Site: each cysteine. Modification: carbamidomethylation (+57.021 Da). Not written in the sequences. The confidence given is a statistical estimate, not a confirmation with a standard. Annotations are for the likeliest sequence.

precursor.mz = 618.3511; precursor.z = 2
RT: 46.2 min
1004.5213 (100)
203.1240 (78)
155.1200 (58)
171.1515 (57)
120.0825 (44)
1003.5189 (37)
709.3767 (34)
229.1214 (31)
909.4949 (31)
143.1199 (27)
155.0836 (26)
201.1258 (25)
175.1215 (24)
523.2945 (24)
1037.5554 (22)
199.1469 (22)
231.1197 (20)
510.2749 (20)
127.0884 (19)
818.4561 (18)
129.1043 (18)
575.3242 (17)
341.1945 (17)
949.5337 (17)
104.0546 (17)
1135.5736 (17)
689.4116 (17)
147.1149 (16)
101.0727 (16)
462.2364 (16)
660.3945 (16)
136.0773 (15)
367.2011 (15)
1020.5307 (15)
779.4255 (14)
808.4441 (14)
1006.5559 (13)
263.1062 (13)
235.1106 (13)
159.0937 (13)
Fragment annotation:
mz,ion
147.1149,y1 +K
367.2011,y3 +GY
523.2945,y5 +GV
709.3767,y6 +W
808.4441,y7 +V
909.4949,y8 +T
1037.5554,y9 +Q
199.1469,b2 +VV
129.1043,y1-H2O
1020.5307,y9-NH3
510.2749,y9-H2O 2+
171.1515,a2
101.0727,immonium Q
136.0773,immonium Y
159.0937,immonium W
Proposed sequence: VVQTVWGVGYK
Probability correct: 99%
Runners-up: n/a
Formula: C59H90N14O15
Precursor error: +13.5 ppm
Explained intensity: 32%
Bonds covered: 7 of 10
Stretches of unproven order: G7-V8, G9-Y10

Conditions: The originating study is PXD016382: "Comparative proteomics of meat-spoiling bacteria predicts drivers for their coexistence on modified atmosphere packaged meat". Conditions of this sample: material: bacterial cells; medium: meat simulation medium; time: exponential growth phase. Peptides were generated by digestion with trypsin. Spectra were acquired by HCD fragmentation; the instrument was Q Exactive HF-X.